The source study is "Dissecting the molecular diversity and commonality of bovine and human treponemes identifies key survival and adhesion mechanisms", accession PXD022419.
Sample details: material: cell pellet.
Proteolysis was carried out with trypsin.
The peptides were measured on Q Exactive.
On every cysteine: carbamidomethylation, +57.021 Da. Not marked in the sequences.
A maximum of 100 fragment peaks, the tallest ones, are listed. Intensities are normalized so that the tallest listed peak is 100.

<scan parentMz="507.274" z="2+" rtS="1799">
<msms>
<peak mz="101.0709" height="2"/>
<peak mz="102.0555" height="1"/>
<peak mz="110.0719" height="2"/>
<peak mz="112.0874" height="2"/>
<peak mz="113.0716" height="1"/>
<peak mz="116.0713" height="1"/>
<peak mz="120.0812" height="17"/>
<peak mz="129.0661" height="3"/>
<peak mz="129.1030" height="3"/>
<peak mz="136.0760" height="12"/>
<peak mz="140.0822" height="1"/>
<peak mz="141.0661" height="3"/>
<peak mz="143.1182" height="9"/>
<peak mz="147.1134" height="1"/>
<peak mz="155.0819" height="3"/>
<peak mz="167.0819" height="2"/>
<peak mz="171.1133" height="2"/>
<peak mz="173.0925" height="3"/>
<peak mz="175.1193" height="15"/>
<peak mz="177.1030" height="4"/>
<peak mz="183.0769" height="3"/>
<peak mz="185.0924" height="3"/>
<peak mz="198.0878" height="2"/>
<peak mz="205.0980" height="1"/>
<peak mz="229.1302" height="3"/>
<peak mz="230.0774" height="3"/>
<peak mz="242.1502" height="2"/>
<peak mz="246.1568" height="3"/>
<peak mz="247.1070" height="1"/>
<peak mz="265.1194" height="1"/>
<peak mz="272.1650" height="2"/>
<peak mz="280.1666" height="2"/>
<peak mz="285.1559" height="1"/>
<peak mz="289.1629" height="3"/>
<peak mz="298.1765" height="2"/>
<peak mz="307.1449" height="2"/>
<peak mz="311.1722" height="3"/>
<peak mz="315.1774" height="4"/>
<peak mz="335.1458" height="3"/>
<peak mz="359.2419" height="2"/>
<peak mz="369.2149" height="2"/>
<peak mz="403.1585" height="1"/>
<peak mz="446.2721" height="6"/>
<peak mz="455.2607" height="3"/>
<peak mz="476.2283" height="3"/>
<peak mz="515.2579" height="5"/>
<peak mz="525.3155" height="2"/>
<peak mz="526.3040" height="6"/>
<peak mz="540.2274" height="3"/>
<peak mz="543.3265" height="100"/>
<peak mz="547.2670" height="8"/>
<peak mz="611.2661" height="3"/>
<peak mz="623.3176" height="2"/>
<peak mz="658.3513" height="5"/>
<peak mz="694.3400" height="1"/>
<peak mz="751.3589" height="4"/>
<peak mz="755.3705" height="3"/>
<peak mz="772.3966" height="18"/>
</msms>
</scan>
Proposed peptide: AGINDPSLAR (confidence 0.99)
Formula: C42H72N14O15
Monoisotopic mass: 1012.5302 Da
Explained intensity: 66%
Bonds covered: 8 of 9
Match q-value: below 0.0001
Order taken from the database: A1-G2
Fragment assignments: y(5) 543.3265, y(7) 772.3966, y(1) 175.1193, int. GI-CO 143.1182, y(5)-NH3 526.3040, y(4) 446.2721, y(6) 658.3513, b(8)-NH3 751.3589, y(2) 246.1568, int. PS 185.0924, int. ND 230.0774, b(2) 129.0661, y(7)-NH3 755.3705, y(2)-NH3 229.1302, y(3) 359.2419, y(5)-H2O 525.3155, int. PSL-H2O 280.1666, y(5)++ 272.1650, int. GI 171.1133, int. PSL 298.1765, a(2) 101.0709, b(3) 242.1502, int. PSLA 369.2149, imm R-NH3 112.0874, int. PS-H2O 167.0819, int. GIN 285.1559